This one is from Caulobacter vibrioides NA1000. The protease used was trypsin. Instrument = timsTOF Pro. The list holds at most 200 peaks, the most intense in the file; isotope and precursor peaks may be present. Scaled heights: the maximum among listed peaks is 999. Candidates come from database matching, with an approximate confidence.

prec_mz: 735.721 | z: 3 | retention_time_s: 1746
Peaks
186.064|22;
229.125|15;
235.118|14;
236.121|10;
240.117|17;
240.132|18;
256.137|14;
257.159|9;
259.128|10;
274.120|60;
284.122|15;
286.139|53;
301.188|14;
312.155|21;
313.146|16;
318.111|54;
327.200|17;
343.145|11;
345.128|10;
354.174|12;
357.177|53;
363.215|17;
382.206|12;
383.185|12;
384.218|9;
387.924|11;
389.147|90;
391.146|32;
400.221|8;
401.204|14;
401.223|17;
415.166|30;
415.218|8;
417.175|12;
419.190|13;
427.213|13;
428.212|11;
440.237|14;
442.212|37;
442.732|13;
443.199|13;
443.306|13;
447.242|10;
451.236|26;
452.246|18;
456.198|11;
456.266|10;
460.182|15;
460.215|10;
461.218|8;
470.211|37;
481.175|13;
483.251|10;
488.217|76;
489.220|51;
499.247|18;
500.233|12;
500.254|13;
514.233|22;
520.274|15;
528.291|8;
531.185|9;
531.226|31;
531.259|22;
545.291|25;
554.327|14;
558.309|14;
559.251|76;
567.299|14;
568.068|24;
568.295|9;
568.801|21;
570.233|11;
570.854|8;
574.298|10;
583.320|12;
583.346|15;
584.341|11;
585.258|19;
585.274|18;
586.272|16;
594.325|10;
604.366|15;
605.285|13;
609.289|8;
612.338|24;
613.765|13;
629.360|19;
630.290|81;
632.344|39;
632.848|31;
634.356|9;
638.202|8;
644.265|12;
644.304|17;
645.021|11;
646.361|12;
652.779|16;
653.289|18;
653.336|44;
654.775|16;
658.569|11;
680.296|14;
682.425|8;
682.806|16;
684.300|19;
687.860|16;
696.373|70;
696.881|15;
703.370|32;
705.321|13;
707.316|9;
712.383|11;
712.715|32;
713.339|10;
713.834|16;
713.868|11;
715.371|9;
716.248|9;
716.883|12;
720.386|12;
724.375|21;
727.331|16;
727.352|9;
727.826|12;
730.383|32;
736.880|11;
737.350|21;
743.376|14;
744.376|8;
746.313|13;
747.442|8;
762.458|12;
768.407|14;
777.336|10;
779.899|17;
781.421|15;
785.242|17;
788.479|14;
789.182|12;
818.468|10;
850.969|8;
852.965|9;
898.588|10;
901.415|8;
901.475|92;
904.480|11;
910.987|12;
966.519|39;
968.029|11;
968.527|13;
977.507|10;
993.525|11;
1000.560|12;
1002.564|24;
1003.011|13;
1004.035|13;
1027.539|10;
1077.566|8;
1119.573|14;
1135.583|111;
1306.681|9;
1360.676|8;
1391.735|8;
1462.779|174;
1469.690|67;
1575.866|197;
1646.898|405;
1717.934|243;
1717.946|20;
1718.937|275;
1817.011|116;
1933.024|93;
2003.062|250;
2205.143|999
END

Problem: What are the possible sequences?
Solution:
1. AMADVAAIAQKPHPTGSAEIAR	near certain, 99%

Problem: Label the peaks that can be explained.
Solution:
p: 2205.143
y16: 1646.898
y17 M+1: 1718.937
y20: 2003.062
y17: 1717.934
y15: 1575.866
y14: 1462.779
y18: 1817.011
y11: 1135.583
y9: 901.475
b4: 389.147
b7: 630.290
b6: 559.251
b5: 488.217
y13 2+: 696.373
b3: 274.120
int MAD: 318.111
int ADV: 286.139
int ADVA: 357.177
b5 M+1: 489.220
y12 2+: 632.344
y19 2+: 966.519
b5-H2O: 470.211
y7: 703.370
y12 2+ M+1: 632.848
y9 2+: 451.236
a6: 531.259
int AAIA: 327.200
int KPH: 363.215
y13-NH3 2+: 687.860
y13 2+ M+1: 696.881
int PH: 235.118
b8: 743.376
int SAEI: 401.204
y9-NH3 2+: 442.732
y20-NH3 2+: 993.525
int QK: 257.159
y11 2+: 568.295
y13: 1391.735
b8 M+1: 744.376